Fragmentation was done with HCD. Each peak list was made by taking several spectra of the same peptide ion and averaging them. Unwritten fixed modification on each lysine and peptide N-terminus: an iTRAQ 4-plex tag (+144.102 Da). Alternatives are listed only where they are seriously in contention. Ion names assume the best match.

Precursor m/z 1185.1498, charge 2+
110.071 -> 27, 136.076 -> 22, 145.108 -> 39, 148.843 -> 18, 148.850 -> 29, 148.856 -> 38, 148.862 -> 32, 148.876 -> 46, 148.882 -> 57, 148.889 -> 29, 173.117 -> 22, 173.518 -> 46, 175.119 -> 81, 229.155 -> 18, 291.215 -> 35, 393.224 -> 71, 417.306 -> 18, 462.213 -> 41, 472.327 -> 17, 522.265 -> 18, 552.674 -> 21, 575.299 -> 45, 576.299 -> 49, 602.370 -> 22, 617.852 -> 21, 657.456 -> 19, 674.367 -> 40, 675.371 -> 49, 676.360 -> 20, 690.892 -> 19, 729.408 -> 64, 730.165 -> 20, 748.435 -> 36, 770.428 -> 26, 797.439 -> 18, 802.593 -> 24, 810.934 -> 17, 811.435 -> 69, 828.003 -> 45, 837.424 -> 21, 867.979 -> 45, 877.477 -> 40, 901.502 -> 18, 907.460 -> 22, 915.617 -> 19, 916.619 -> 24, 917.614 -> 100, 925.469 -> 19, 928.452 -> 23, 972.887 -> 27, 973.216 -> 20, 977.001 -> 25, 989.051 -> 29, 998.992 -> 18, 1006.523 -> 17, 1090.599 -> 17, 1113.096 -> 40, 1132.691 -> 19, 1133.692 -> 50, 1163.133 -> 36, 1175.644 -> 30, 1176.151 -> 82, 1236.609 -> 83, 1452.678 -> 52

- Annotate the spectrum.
  y1 = 175.119, y3 = 393.224, y4 = 522.265, y6 = 748.435, y7 = 877.477, y8 = 1006.523, y10 = 1236.609, y12 = 1452.678, y15^2 = 977.001, b1 = 417.306, b3 = 802.593, b4 = 917.614, b6 = 1133.692, b10^2 = 811.435, b11^2 = 867.979, precursor-H2O^2 = 1176.151, int(LKDT) = 602.370, tag ion = 145.108

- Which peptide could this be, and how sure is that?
    KLKDTDTEEELIEAFR, 99%

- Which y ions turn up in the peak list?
  y1, y3, y4, y6, y7, y8, y10, y12 and y15.

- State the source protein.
  Calmodulin (CAM, P62203), residues 76 to 91.

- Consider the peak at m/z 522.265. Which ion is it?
  You are looking at y4 at m/z 522.265, which corresponds to the last 4 residues (EAFR), charge 1+.